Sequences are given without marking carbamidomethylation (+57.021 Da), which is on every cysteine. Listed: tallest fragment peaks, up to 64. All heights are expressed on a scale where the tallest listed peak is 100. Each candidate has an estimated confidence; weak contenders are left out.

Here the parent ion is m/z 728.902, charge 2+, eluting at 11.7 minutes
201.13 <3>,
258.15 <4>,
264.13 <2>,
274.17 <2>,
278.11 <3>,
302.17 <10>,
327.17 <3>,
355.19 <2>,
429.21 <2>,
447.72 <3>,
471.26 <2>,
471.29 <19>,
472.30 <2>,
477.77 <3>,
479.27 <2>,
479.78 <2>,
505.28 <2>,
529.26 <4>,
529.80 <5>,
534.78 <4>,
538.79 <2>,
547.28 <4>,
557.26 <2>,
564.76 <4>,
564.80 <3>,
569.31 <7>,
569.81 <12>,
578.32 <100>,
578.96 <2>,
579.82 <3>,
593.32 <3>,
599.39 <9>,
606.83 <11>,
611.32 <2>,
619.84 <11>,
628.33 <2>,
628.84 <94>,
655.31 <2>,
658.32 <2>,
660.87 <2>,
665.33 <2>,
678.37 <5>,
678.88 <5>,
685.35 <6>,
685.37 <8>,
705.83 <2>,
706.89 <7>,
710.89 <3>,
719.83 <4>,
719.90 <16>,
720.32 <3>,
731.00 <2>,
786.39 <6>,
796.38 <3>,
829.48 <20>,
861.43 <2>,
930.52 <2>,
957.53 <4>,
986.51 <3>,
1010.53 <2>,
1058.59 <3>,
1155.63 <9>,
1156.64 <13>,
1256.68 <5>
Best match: TVTPTQTEKPVQK
Probability: 99%
Formula: C63H109N17O22
Theoretical neutral mass: 1455.7933 Da
Intensity explained: 71%
Measured neutral mass: 1455.789 Da
Order not shown by the fragments: T7-E8, P10-K13
Matched peaks: 258.15 [y2-NH3], 274.17 [a3], 302.17 [b3], 327.17 [PTQ internal], 355.19 [EKP internal], 471.29 [y4], 479.27 [y8²⁺], 529.80 [y9²⁺], 557.26 [PTQTE internal], 569.31 [y10-H2O²⁺], 569.81 [y10-NH3²⁺], 578.32 [y10²⁺], 599.39 [y5], 619.84 [y11-H2O²⁺], 628.33 [b6], 628.84 [y11²⁺], 678.37 [y12²⁺], 719.90 [precursor-H2O²⁺], 829.48 [y7], 957.53 [y8], 986.51 [b9], 1058.59 [y9], 1155.63 [y10], 1256.68 [y11]

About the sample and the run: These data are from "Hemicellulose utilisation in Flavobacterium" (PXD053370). The sample comes from Flavobacterium sp. F52. Conditions of this sample: strain: DSM2064 (UW101); material: whole cells; medium: minimal A medium with glucose. Cleaved with trypsin. Acquired on Orbitrap Fusion.